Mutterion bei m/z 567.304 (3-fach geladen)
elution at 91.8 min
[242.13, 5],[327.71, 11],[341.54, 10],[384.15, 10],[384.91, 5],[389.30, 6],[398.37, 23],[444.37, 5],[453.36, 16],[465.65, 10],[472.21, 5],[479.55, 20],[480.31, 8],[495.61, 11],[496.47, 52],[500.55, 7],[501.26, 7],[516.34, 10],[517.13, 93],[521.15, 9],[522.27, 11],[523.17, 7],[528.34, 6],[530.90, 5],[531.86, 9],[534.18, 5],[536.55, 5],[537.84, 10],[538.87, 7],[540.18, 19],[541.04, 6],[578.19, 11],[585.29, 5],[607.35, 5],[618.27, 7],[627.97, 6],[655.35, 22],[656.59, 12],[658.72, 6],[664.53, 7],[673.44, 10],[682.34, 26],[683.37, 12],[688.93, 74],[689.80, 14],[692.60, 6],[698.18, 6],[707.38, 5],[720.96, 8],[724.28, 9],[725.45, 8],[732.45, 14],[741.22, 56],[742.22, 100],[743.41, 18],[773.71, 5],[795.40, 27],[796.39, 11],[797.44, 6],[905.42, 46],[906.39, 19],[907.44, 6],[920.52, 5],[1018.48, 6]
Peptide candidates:
  AM(+15.99)SR(+10.01)PILYSNWLSK(+8.01)	99%
Modifications: oxidation on M2, a heavy SILAC label on R4 and a heavy SILAC label on K14; Explained intensity: 52%; Backbone bonds with an ion: 9 of 13; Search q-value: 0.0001; Taxon: Homo sapiens; Precursor neutral mass: 1698.890 Da; Order not shown by the fragments: A1-M2, P5-I6, N10-W11, S13-K14
Assigned peaks:
242.13	y(2)
398.37	b(7)++
453.36	y(7)++
465.65	y(11)+++
472.21	b(4)
655.35	y(5)
673.44	b(11)++
682.34	b(6)
683.37	b(6) M+1
688.93	y(11)-H2O++
720.96	b(12)-H2O++
724.28	y(6)-H2O
732.45	y(12)-H2O++
741.22	y(12)++
742.22	y(6)
743.41	y(6) M+1
795.40	b(7)
796.39	b(7) M+1
905.42	y(7)
906.39	y(7) M+1
1018.48	y(8)

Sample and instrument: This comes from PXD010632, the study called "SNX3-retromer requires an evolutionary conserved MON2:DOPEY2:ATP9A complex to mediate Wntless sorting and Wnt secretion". The sample under study is from Homo sapiens. Recorded for this sample: strain: RPE-1; material: cell lysate; extract: GFP nanotrap immunoprecipitation; silac channels: GFP (light), GFP-SNX3 (medium), GFP-SNX12 (heavy). Digestion protease: trypsin. Mass spectrometer LTQ Orbitrap Velos, fragmentation CID. Fragment tolerance: 0.5 m/z.